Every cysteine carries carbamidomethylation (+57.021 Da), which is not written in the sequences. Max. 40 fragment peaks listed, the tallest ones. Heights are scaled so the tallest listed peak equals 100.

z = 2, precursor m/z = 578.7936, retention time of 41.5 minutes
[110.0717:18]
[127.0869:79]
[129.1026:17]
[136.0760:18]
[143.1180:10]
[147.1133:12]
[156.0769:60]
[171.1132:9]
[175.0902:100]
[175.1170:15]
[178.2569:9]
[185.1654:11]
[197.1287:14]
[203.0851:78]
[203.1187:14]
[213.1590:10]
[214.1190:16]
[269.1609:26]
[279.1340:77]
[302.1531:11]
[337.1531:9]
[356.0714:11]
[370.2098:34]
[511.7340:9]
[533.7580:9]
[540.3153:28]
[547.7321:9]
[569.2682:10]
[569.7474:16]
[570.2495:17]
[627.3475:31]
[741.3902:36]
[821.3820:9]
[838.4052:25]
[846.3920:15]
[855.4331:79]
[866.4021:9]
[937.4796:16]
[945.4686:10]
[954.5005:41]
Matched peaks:
156.08,y1 +H
269.16,y2 +L
370.21,y3 +T
540.32,y5 +GL
627.35,y6 +S
741.39,y7 +N
855.43,y8 +N
954.50,y9 +V
203.09,b2 +AM
302.15,b3 +V
838.41,y8-NH3
937.48,y9-NH3
175.09,a2
143.12,internal GL-CO
171.11,internal GL
214.12,internal VN
110.07,H immonium
Putative peptide: AMVNNSGLTLH (high)
Molecular formula: C48H81N15O16S | Calculated mass: 1155.5706 Da | Intensity explained: 60% | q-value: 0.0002

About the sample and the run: The sample analysed here came from Moorella thermoacetica ATCC 39073. Protease used: trypsin. The instrument in this experiment was Orbitrap Fusion Lumos; ions were fragmented by HCD.